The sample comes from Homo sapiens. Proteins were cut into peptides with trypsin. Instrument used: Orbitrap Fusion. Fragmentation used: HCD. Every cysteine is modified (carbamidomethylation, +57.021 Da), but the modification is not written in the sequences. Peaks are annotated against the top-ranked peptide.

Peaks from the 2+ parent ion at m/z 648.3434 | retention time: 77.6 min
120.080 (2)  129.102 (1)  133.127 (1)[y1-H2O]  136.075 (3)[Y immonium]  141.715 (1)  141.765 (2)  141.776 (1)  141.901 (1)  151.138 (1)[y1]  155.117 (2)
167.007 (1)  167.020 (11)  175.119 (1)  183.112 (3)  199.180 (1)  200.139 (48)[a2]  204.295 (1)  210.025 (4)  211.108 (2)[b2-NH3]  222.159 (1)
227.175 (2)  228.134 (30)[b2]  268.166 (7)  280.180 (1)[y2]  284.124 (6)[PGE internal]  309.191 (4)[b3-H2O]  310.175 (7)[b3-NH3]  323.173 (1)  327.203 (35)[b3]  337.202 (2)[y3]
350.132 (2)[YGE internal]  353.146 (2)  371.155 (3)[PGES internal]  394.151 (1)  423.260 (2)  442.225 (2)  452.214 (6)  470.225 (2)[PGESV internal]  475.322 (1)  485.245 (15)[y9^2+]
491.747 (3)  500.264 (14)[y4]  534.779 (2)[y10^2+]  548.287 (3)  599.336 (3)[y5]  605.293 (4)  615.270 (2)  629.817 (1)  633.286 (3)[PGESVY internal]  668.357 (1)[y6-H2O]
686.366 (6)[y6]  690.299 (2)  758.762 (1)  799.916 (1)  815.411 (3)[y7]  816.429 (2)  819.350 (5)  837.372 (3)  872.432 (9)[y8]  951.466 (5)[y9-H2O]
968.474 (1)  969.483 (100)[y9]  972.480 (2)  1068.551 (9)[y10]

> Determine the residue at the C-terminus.
It is lysine (K).

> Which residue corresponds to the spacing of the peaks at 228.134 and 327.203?
Between the peaks lies a gap of 99.069, matching valine (V), for which the residue mass is 99.068.

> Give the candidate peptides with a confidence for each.
1. NLVPGESVYGEK[Label:2H(4)], probability 0.99